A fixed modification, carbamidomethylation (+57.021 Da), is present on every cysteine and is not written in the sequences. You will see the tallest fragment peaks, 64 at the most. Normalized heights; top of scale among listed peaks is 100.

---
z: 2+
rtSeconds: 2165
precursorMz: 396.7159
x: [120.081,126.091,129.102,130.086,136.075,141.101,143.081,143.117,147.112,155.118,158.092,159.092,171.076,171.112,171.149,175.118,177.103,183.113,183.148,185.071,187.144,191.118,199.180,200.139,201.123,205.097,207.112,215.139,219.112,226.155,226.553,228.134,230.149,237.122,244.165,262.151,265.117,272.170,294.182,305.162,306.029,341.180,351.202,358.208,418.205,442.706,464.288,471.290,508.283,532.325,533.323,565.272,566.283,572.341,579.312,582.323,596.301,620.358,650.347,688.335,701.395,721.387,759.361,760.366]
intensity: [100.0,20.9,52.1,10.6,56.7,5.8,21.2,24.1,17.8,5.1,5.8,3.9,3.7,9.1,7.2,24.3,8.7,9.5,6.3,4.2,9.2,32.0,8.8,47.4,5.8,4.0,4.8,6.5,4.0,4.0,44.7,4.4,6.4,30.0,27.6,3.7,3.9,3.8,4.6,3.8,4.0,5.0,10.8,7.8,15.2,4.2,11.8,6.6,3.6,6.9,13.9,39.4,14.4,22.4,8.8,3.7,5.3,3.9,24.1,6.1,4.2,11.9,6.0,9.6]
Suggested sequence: AAADLGFK (prob. 99%)
Modifications: none; Elemental formula: C36H57N9O11; Precursor mass error: -0.6 ppm; Matched intensity: 30%; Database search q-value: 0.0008; Organism: Fervidobacterium pennivorans; Precursor neutral mass: 791.417 Da; Stretches of unproven order: none
Explained peaks:
mz,ion
120.081,imm(F)
129.102,y1-H2O
650.347,y6
143.081,b2
147.112,y1
721.387,y7
464.288,y4
351.202,y3
130.086,y1-NH3
579.312,y5
294.182,y2

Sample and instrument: Derived from Fervidobacterium pennivorans DSM 9078. Experimental condition: strain: DSM 9078; genome: CP003260. Digestion: trypsin. Data acquired on Orbitrap Exploris 480.